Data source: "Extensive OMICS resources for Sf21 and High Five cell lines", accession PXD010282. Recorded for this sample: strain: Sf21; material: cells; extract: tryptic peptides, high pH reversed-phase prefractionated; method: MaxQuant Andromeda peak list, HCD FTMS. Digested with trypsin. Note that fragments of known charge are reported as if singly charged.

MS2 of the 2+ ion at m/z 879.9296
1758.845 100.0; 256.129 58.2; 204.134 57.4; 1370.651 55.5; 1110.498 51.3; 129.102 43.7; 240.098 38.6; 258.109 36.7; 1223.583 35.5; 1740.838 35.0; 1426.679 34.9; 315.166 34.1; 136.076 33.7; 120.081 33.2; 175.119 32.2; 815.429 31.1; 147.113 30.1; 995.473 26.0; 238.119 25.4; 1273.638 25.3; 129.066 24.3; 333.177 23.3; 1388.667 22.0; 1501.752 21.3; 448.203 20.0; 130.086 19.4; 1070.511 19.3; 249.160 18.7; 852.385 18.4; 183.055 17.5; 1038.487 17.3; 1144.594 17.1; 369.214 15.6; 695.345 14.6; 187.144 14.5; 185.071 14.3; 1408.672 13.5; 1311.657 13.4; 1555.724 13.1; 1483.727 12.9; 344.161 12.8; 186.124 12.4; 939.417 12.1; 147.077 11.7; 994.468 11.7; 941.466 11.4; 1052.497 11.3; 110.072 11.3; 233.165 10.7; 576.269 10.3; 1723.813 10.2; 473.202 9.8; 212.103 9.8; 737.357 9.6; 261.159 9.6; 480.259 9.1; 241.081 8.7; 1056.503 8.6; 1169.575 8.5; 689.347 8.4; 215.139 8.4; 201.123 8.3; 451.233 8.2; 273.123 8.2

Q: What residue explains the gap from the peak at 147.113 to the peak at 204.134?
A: The observed gap, 57.021, agrees with the residue mass of glycine (G), 57.021.

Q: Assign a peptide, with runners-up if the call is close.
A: EQLDEALRDLQDEGK, probability 99%

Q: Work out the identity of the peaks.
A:
m/z 129.102: y1-H2O
m/z 130.086: y1-NH3
m/z 147.113: y1
m/z 186.124: y2-H2O
m/z 204.134: y2
m/z 240.098: b2-H2O
m/z 241.081: b2-NH3
m/z 258.109: b2
m/z 315.166: y3-H2O
m/z 333.177: y3
m/z 448.203: y4
m/z 689.347: y6
m/z 1052.497: b9-H2O
m/z 1070.511: b9
m/z 1144.594: y10
m/z 1273.638: y11
m/z 1311.657: b11
m/z 1370.651: y12-H2O
m/z 1388.667: y12
m/z 1408.672: b12-H2O
m/z 1426.679: b12
m/z 1483.727: y13-H2O
m/z 1501.752: y13
m/z 1555.724: b13
m/z 1758.845: parent